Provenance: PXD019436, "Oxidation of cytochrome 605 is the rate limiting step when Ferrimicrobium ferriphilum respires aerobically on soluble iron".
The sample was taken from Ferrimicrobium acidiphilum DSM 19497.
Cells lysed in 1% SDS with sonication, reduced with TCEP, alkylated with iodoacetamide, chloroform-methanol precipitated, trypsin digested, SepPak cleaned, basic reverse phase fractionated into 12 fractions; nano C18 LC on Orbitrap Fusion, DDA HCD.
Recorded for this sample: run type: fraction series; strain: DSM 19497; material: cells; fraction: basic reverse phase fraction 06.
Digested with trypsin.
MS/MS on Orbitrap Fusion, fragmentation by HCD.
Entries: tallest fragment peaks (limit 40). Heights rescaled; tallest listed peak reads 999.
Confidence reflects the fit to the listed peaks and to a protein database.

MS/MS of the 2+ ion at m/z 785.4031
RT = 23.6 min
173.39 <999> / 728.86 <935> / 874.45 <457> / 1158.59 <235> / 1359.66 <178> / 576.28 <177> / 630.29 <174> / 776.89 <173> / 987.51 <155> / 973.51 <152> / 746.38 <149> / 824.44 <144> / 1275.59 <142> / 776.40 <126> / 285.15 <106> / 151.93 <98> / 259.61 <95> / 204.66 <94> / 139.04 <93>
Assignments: y6 = 576.28, y8 +AV = 746.38, y10 +GA = 874.45, y11 +V = 973.51, y13 +GQ = 1158.59, y15 +NS = 1359.66, y16++ +P = 728.86, b9 = 824.44, prec-H2O++ = 776.40, prec-NH3++ = 776.89
Interpretation: IPNSGQVGAAVGQ[+0.9840]GTGR (0.80)
Measured neutral mass: 1568.792 Da